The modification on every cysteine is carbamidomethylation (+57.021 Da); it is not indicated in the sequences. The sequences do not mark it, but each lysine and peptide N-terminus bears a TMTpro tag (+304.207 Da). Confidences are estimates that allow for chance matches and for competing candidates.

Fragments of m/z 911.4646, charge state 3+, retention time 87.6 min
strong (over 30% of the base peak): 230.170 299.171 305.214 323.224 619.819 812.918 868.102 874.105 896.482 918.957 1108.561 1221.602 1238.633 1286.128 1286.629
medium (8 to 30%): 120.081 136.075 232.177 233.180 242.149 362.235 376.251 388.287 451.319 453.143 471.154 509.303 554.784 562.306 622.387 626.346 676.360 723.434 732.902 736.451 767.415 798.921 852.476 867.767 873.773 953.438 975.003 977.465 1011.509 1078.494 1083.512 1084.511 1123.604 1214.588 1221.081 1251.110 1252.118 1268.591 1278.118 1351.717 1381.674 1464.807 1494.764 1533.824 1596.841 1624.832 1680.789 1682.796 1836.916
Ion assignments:
- 736.451: y(4)+
- 896.482: y(5)+ +C
- 1011.509: y(6)+ +D
- 1108.561: y(7)+ +P
- 554.784: y(7)++
- 1268.591: y(8)+ +C
- 1381.674: y(9)+ +L
- 1494.764: y(10)+ +I
- 362.235: b(1)+ +G
- 509.303: b(2)+ +F
- 622.387: b(3)+ +L
- 723.434: b(4)+ +T
- 852.476: b(5)+ +E
- 1123.604: b(7)+ +RD
- 562.306: b(7)++
- 1238.633: b(8)+ +D
- 619.819: b(8)++
- 1351.717: b(9)+ +I
- 676.360: b(9)++
- 1464.807: b(10)+ +L
- 732.902: b(10)++
- 1624.832: b(11)+ +C
- 812.918: b(11)++
- 1836.916: b(13)+ +PD
- 918.957: b(13)++
- 1221.602: b(8)-NH3+
- 1596.841: a(11)+
- 977.465: int(PDCGKD)
- 120.081: imm F
- 305.214: intact tag
Proposed peptides:
1. GFLTERDDILCPDCGKDI 99%
PTMs: only the fixed ones
Precursor error: -3.2 ppm
Explained intensity: 52%
Source protein: Four and a half LIM domains protein 2 (FHL2, Q14192)
Residues: 262-279
Organism: Homo sapiens
Measured neutral mass: 2731.372 Da

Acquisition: Organism: Homo sapiens. Protein digestion was performed with trypsin. Instrument: Orbitrap Exploris 480, HCD.